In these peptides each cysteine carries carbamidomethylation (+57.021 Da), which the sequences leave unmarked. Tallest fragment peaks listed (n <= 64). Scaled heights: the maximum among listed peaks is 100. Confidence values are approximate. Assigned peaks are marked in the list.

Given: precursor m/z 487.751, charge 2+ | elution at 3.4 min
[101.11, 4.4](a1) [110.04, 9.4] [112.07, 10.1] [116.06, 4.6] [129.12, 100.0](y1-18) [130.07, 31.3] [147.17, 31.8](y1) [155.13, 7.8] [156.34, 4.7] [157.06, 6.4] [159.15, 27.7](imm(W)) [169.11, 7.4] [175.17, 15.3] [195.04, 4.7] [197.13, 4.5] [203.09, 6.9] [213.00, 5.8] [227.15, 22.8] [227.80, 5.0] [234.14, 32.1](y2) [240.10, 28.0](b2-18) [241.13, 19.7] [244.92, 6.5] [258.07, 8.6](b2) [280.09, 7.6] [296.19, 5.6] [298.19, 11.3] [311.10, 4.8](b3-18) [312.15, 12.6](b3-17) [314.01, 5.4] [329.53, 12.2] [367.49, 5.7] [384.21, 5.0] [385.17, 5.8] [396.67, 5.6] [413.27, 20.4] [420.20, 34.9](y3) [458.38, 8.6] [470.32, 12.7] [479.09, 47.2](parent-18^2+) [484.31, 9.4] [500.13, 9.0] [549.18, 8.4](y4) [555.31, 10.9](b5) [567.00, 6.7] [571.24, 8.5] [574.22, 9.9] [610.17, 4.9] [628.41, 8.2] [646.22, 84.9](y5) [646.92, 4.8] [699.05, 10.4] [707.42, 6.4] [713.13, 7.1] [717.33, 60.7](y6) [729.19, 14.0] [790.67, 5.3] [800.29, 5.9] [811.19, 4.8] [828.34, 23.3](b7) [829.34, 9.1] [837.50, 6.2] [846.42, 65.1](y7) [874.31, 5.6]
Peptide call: KEAPEWSK [firm, 99%]
PTMs: none
Share of listed intensity explained: 59%
Bond coverage: 7 of 7
Order taken from the database: none

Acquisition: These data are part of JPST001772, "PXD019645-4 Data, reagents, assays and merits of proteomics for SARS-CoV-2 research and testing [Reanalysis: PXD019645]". Proteins were subjected to digestion with trypsin. Run on Orbitrap Fusion Lumos. The fragment scans are low resolution (about ±0.5 m/z).